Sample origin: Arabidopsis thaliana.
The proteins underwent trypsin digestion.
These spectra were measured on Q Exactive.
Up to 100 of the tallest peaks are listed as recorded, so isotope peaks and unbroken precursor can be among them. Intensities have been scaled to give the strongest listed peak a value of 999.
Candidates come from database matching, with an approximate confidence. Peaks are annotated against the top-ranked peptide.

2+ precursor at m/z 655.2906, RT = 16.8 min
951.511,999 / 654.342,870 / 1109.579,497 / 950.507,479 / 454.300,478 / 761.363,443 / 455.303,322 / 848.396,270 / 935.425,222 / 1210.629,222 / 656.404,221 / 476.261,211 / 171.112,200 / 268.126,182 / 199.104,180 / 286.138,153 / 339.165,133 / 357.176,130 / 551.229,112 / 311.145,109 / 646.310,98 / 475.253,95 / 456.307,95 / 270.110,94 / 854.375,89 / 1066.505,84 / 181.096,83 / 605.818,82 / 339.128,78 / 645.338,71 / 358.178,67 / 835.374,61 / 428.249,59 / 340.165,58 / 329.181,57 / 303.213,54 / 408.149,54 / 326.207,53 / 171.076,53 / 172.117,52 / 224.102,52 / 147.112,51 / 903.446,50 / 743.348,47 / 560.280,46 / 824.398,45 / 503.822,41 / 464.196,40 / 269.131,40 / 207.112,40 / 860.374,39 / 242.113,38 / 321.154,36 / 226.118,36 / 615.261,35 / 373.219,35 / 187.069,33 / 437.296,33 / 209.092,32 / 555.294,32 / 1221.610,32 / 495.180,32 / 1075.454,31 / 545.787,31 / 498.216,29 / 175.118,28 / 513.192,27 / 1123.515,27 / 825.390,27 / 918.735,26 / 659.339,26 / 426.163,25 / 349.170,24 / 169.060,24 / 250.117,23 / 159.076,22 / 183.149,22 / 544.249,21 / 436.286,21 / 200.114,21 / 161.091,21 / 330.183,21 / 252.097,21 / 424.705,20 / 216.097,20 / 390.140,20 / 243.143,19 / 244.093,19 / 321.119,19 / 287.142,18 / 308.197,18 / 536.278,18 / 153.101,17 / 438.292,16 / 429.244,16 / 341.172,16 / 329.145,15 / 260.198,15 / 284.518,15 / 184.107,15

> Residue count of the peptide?
13 residues.

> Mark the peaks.
y1 at 147.112, y3 at 349.170, y4 at 464.196, y5 at 551.229, y7 at 761.363, y8 at 848.396, y8(2+) at 424.705, y9 at 935.425, y11 at 1123.515, b2 at 187.069, y6-H2O at 646.310, y7-H2O at 743.348, b2-H2O at 169.060, b3-H2O at 270.110, a2 at 159.076

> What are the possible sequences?
- EGTSSSPLSDSDK - high, 99%